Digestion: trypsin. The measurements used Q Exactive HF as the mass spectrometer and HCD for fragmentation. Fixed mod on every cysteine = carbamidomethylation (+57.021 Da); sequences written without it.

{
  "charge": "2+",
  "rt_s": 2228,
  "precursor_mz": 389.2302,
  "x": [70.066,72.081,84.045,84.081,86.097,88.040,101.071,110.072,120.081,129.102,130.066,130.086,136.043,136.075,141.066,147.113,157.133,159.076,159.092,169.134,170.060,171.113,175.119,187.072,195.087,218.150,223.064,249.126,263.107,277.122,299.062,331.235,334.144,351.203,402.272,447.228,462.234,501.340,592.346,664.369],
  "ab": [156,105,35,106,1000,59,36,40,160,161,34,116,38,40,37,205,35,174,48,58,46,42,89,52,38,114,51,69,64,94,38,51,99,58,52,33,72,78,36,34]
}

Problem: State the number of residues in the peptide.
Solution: A total of 7 residues.

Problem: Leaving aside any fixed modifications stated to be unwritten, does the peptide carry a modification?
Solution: Modifications to report: none.

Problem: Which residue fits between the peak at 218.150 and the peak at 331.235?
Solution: The residue matching the gap of 113.085 is leucine or isoleucine (L/I), residue mass 113.084.

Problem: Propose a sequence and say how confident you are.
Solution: {"EFGILAK": "99%"}

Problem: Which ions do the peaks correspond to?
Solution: 147.113 y1, 218.150 y2, 331.235 y3, 501.340 y5, 277.122 b2, 334.144 b3, 447.228 b4, 129.102 y1-H2O, 130.086 y1-NH3, 249.126 a2, 171.113 internal GI, 84.045 imm E-H2O, 84.081 imm K-NH3, 86.097 imm L/I, 120.081 imm F